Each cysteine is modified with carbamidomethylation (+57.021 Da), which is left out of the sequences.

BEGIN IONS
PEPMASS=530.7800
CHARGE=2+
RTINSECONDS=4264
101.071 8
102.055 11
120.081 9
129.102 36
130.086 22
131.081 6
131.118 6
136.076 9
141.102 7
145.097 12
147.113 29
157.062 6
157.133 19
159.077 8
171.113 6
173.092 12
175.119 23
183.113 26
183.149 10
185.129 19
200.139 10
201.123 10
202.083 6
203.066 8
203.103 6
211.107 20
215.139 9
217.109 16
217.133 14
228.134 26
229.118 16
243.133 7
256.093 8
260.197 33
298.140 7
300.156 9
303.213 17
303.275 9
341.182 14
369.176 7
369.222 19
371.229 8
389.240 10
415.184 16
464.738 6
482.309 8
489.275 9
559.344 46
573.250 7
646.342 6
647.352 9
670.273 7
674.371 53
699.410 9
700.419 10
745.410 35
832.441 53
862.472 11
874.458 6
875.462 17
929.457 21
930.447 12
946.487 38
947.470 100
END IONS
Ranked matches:
* IDDLSQEIK, probability 0.80
* LGSEGVEEIK, probability 0.05
* something unlisted, probability 0.15
Different peptides fit this precursor.
Observed mass: 1059.545 Da
Labelled peaks (first sequence): 947.470 y8, 832.441 y7, 129.102 y1-H2O, 260.197 y2, 147.113 y1, 130.086 y1-NH3, 929.457 y8-H2O, 211.107 b2-H2O, 229.118 b2, 930.447 y8-NH3, 102.055 imm E, 389.240 y3, 201.123 a2, 699.410 y6-H2O, 371.229 y3-H2O, 101.071 imm Q

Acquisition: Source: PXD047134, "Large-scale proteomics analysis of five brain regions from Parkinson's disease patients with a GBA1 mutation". The sample is from Homo sapiens. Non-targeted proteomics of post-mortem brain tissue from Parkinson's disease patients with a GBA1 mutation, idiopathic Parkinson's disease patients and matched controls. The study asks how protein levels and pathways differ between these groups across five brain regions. The sample: material: brain tissue; clinical group: control. Digestion of the proteins employed trypsin. The instrument was Q Exactive HF, and the fragmentation method was HCD.